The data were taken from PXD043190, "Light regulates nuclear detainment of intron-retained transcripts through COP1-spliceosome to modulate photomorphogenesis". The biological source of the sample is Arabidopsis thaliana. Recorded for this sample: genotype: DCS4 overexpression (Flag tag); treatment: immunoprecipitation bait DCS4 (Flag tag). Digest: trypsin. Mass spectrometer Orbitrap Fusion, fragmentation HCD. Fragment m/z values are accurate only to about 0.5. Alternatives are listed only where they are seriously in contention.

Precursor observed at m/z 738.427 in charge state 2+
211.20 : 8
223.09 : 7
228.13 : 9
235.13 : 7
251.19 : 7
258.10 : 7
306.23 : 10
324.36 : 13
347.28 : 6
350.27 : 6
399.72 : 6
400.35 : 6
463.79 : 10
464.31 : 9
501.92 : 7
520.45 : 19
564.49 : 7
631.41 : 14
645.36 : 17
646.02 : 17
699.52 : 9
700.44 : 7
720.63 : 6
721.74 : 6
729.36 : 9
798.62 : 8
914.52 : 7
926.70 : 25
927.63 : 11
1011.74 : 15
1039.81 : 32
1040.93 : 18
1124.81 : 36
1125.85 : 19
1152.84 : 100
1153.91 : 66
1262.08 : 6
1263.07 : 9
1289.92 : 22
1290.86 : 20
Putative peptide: ARPNFIVQLLHPA
Certainty: 0.99
Molecular formula: C69H110N20O16 | Observed mass: 1474.839 Da | Peptide ends: one end was not made by the enzyme | Order taken from the database: A1-R2, P3-I6, P12-A13
Annotated peaks: b10 (1152.84), b10 iso1 (1153.91), a10 (1124.81), b9 (1039.81), b8 (926.70), b11 (1289.92), b11 iso1 (1290.86), b9^2+ (520.45), b9 iso1 (1040.93), a9 (1011.74), y3 (324.36), b8 iso1 (927.63), y3-H2O (306.23), b6 (699.52), b2 (228.13), parent-H2O^2+ (729.36), b7 (798.62), b2-NH3 (211.20), b6^2+ (350.27)